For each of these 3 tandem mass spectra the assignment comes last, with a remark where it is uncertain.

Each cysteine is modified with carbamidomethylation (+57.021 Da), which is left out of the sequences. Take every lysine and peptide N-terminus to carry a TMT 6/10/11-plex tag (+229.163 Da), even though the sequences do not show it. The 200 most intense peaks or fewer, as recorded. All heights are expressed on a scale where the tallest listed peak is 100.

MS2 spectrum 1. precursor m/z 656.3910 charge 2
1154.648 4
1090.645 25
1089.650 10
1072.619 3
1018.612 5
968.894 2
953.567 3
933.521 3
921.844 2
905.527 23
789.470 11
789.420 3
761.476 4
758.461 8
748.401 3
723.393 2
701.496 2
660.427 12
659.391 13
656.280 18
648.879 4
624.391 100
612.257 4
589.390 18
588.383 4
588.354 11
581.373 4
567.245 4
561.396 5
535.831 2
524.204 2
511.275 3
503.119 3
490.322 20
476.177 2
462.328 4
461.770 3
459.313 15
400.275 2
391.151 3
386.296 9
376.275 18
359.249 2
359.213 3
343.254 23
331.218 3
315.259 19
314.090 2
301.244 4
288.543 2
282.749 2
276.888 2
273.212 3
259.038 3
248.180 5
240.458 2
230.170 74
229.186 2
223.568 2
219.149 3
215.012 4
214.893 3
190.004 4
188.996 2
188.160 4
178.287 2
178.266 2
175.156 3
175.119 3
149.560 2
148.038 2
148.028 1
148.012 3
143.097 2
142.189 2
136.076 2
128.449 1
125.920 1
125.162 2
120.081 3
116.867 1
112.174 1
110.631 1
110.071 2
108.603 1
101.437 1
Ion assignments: F immonium = 120.081 | cleaved tag = 230.170 | a1 = 315.259 | b1 = 343.254 | y1-NH3 = 359.249 | y1 = 376.275 | y2-CH4SO = 459.313 | a2 = 462.328 | b2 = 490.322 | a3 = 561.396 | y3-CH4SO = 588.354 | b3 = 589.390 | prec-CH4SO^2 = 624.391 | y4-CH4SO = 659.391 | b4 = 660.427 | y4 = 723.393 | y5-CH4SO = 758.461 | a5 = 761.476 | b5 = 789.470 | y6-CH4SO = 905.527
Proposed sequence: IFVAEM[+15.9949]K, 75%; alternatively another sequence or form, 25%
Measured neutral mass: 1310.767 Da

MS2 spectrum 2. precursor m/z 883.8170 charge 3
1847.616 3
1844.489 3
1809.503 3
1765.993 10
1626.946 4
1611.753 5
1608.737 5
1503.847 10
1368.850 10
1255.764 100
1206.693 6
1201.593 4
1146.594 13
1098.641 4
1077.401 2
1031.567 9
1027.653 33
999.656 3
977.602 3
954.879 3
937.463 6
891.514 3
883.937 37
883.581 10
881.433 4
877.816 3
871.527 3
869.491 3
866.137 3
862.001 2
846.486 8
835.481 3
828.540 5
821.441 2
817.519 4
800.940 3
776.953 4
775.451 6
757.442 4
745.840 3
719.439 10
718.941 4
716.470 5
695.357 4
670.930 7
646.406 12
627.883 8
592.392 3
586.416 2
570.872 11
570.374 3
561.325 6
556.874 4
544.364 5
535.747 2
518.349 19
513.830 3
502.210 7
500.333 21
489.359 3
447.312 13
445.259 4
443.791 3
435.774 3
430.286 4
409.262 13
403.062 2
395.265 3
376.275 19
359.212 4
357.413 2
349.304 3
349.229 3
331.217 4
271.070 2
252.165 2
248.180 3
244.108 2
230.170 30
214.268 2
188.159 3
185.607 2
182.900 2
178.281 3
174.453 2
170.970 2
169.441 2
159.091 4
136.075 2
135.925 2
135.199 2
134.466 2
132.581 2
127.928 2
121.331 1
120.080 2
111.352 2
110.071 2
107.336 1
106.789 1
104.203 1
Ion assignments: no assignments
Proposed sequence: none found
Measured neutral mass: 2648.429 Da

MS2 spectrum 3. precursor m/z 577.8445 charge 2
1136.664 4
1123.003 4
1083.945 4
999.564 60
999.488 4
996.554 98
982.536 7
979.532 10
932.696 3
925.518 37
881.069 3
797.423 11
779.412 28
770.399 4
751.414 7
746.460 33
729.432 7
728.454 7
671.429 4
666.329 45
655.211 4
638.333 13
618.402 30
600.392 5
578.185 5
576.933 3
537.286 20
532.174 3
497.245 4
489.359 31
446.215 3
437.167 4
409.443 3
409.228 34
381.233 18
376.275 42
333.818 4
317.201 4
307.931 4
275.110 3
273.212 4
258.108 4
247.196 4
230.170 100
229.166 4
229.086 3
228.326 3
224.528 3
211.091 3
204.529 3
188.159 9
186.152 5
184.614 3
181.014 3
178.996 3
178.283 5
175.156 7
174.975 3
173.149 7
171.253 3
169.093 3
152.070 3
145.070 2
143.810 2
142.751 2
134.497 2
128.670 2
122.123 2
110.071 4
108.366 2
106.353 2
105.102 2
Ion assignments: no assignments
Proposed sequence: unidentified
Measured neutral mass: 1153.674 Da

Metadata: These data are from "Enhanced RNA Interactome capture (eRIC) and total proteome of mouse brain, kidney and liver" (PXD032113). This one is from Mus musculus. Ex vivo enhanced RNA interactome capture (eRIC) was used to define the RNA-bound proteomes of mouse brain, kidney and liver, comparing UV-crosslinked organ cryosections with non-crosslinked controls and with the total proteome input. Cleavage enzyme: trypsin. The measurements were made on Orbitrap Fusion Lumos.